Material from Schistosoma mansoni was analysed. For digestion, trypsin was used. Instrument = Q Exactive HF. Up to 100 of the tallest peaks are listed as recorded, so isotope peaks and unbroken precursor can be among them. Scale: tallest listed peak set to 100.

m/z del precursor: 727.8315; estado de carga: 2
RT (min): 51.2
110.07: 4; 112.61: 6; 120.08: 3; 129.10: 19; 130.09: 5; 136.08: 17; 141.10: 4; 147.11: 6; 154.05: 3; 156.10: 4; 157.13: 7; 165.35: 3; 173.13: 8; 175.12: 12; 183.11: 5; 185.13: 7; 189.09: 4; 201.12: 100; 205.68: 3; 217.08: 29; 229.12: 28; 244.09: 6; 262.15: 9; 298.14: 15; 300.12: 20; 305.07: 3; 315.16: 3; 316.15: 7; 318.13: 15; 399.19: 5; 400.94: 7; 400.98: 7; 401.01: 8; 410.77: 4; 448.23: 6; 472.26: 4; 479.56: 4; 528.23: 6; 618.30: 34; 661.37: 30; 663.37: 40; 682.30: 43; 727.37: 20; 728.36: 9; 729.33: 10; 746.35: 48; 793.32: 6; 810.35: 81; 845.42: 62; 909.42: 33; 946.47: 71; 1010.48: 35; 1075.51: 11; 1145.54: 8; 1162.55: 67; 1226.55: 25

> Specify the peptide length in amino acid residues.
The peptide has 12 residues.

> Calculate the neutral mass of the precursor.
With 1.00728 as the proton mass, (m/z − 1.00728) × 2 = 1453.648 Da.

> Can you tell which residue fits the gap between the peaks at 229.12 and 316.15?
Observed difference: 87.03. Matching residue: serine (S). Residue mass: 87.03.

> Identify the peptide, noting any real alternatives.
- DISETVQSM(ox)WSR | 0.98

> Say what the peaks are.
201.12: a2
810.35: y6
946.47: y8-CH4SO
1162.55: y10-CH4SO
845.42: y7-CH4SO
682.30: y5
1010.48: y8
618.30: y5-CH4SO
909.42: y7
217.08: int(SE)
229.12: b2
1226.55: y10
300.12: int(SET-H2O)
318.13: int(SET)
298.14: b3-H2O
175.12: y1
1075.51: y9-CH4SO
262.15: y2
316.15: b3
448.23: y3
528.23: b5-H2O
189.09: int(SE-CO)
315.16: int(VQS)